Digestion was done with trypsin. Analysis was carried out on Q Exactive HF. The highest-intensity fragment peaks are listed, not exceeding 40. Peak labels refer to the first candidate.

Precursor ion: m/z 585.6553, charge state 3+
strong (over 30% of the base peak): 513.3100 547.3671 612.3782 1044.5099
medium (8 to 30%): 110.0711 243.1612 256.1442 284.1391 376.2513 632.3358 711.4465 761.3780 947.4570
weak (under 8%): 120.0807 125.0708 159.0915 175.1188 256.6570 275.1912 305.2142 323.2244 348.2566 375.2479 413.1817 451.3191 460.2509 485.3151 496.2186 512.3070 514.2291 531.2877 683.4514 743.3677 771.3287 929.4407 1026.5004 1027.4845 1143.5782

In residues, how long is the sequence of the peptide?
Its length is 13 residues.

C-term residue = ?
Arginine [R].

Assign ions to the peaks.
imm(H) 110.0711, imm(W) 159.0915, y1 175.1188, int PW-CO 256.1442, int PW 284.1391, tag ion 305.2142, a1 348.2566, b1 376.2513, int PWE 413.1817, y4 460.2509, a2 485.3151, b2 513.3100, int PWET 514.2291, y5 531.2877, b3 612.3782, y6 632.3358, a4 683.4514, b4 711.4465, y7-H2O 743.3677, y7 761.3780, y8-H2O 929.4407, y8 947.4570, y9-H2O 1026.5004, y9-NH3 1027.4845, y9 1044.5099, y10 1143.5782

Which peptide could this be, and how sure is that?
1. [TMTpro]-AHVVPWETAADVR | 99%

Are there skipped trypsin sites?
No.

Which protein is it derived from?
Phosphoethanolamine/phosphocholine phosphatase 1 (Phospho1, G3V6P4), residues 303 to 315.